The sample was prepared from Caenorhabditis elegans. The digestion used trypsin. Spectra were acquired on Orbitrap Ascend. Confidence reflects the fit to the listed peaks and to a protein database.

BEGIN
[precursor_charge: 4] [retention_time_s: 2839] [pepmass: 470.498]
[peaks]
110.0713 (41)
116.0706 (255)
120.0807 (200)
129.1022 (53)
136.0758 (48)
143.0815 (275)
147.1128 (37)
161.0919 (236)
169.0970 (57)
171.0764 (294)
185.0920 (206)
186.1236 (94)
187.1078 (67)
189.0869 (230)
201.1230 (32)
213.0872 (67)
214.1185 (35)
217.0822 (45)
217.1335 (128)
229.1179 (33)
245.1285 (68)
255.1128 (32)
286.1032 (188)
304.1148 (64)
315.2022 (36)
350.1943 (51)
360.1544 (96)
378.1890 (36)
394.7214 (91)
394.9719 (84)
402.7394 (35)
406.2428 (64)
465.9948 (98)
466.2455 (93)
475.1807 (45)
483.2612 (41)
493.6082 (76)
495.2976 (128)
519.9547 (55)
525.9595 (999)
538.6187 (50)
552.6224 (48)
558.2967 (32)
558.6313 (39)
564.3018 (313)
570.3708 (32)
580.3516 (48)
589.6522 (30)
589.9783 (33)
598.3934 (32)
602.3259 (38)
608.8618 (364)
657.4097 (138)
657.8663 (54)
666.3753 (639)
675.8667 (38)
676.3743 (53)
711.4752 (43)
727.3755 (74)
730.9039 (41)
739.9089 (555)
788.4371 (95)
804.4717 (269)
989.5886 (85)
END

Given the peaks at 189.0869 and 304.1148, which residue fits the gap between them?
It works out to 115.0279, which fits aspartate (D) (residue mass 115.0269).

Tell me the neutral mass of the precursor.
1877.963 Da, from (m/z − 1.00728) × 4.

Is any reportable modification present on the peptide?
Yes, the peptide has carbamidomethylation on K10.

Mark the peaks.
[(147.1128, "y1+"), (315.2022, "y3+"), (570.3708, "y5+"), (657.4097, "y6+"), (804.4717, "y7+"), (402.7394, "y7++"), (989.5886, "y8+"), (495.2976, "y8++"), (580.3516, "y10++"), (608.8618, "y11++"), (406.2428, "y11+++"), (666.3753, "y12++"), (739.9089, "y13++"), (493.6082, "y13+++"), (788.4371, "y14++"), (525.9595, "y14+++"), (394.7214, "y14++++"), (564.3018, "y15+++"), (189.0869, "b2+"), (304.1148, "b3+"), (129.1022, "y1-H2O+"), (201.1230, "y2-NH3+"), (657.8663, "y12-NH3++"), (730.9039, "y13-H2O++"), (171.0764, "b2-H2O+"), (286.1032, "b3-H2O+"), (161.0919, "a2+"), (465.9948, "precursor-H2O++++"), (466.2455, "precursor-NH3++++"), (169.0970, "internal-PA"), (185.0920, "internal-DP-CO"), (187.1078, "internal-SV"), (213.0872, "internal-DP"), (217.0822, "internal-TD"), (217.1335, "internal-PF-CO"), (245.1285, "internal-PF"), (360.1544, "internal-DPF"), (475.1807, "internal-DPFD"), (120.0807, "F immonium"), (394.9719, "y14++++ 13C")]

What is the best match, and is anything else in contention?
1. STDPFDGGIK[+57.0215]FSVRPAK	probable